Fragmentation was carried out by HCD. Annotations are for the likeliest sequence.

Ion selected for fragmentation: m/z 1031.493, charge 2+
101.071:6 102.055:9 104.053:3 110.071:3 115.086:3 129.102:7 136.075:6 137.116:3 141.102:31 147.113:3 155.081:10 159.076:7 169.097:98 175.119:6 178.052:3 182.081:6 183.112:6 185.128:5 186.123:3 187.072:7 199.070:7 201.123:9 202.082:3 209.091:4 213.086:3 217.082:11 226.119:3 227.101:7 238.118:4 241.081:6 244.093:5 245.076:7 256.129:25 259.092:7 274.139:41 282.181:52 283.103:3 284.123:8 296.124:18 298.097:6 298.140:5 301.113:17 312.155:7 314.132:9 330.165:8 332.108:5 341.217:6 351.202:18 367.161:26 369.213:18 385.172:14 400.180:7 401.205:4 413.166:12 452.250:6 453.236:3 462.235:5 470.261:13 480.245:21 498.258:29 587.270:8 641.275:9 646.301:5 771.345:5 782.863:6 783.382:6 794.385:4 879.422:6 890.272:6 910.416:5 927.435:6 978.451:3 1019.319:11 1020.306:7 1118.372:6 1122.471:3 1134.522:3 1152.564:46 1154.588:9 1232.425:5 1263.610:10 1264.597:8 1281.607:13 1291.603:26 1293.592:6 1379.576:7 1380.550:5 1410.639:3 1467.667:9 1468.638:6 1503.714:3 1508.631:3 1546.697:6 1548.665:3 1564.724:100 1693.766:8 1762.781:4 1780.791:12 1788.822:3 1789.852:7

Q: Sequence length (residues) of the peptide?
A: Residue count: 20.

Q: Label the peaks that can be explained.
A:
y(3)	274.139
y(6)	587.270
y(8)	771.345
y(9)	927.435
y(11)	1152.564
y(12)	1281.607
y(13)	1410.639
y(14)	1467.667
y(15)	1564.724
y(15)^2	782.863
y(16)	1693.766
y(17)	1780.791
b(2)	169.097
b(3)	282.181
b(4)	369.213
b(5)	498.258
b(9)	910.416
b(12)	1291.603
b(17)	1788.822
y(1)-H2O	102.055
y(2)-H2O	159.076
y(3)-H2O	256.129
y(4)-H2O	385.172
y(12)-H2O	1263.610
y(12)-NH3	1264.597
y(15)-H2O	1546.697
y(17)-H2O	1762.781
b(4)-H2O	351.202
b(5)-H2O	480.245
a(2)	141.102
a(4)	341.217
a(5)	470.261
int(PG)	155.081
int(LS-H2O)	183.112
int(AL)	185.128
int(GE)	187.072
int(SE-H2O)	199.070
int(LS)	201.123
int(EP-H2O)	209.091
int(SE)	217.082
int(PQ)	226.119
int(EP)	227.101
int(EE-H2O)	241.081
int(EE)	259.092
int(EPG)	284.123
int(SEP-H2O)	296.124
int(LSE-H2O)	312.155
int(SEP)	314.132
int(LSE)	330.165
int(ALSE)	401.205
int(EPGE)	413.166
immonium Q	101.071

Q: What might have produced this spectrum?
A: PALSEPGEEPQRPSPSEPGT [secure, 99%]

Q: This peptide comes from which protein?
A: Protein phosphatase 1 regulatory subunit 1B (PPP1R1B, Q9UD71), residues 185 to 204.

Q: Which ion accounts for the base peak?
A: The peak at m/z 1564.724 comes from y(15), that is, the last 15 residues (PGEEPQRPSPSEPGT), charge 1+.

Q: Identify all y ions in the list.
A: y3, y6, y8, y9, y11, y12, y13, y14, y15, y16 and y17.

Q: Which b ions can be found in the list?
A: b2, b3, b4, b5, b9, b12 and b17.